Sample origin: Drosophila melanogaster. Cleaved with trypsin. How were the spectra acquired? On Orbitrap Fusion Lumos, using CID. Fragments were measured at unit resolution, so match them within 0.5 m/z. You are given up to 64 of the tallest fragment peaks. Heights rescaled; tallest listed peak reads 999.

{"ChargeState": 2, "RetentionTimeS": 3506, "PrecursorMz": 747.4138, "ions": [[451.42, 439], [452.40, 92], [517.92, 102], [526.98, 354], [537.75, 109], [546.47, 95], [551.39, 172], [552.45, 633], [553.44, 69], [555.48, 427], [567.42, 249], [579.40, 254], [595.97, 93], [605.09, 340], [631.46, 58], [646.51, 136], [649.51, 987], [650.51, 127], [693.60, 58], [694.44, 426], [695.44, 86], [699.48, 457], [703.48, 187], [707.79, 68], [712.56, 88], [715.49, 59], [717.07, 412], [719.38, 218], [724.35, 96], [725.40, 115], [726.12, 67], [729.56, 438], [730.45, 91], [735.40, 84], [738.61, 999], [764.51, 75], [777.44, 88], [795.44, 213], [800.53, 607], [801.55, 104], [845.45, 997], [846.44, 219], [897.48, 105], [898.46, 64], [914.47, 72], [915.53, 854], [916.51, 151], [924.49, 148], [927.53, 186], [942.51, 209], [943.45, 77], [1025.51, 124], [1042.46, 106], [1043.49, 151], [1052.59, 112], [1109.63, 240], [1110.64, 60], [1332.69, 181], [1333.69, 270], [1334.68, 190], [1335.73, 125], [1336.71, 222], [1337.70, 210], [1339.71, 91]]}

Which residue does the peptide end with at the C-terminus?
It is lysine (K).

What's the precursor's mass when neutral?
The expression (m/z − 1.00728) × 2 evaluates to 1492.813 Da.

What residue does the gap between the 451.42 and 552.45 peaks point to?
With a residue mass of 101.05, threonine (T) matches the gap of 101.03.

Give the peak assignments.
451.42	y1 +K(tmtpro)
552.45	y2 +T
649.51	y3 +P
764.51	y4 +D
927.53	y5 +Y
1042.46	y6 +D
452.40	b1 +(tmtpro)-F
567.42	b2 +D
730.45	b3 +Y
845.45	b4 +D
942.51	b5 +P
1043.49	b6 +T
631.46	y3-H2O
924.49	b5-H2O
914.47	a5
1025.51	b6-H2O or y6-NH3
738.61	p-H2O++
553.44	y2 13C
650.51	y3 13C
846.44	b4 13C
943.45	b5 13C

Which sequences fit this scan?
1. (tmtpro)-FDYDPTK(tmtpro) [0.99]

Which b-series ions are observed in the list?
b1, b2, b3, b4, b5 and b6.

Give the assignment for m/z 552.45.
m/z 552.45: y2, the last 2 residues (TK), charge 1+.

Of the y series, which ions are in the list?
y1, y2, y3, y4, y5 and y6.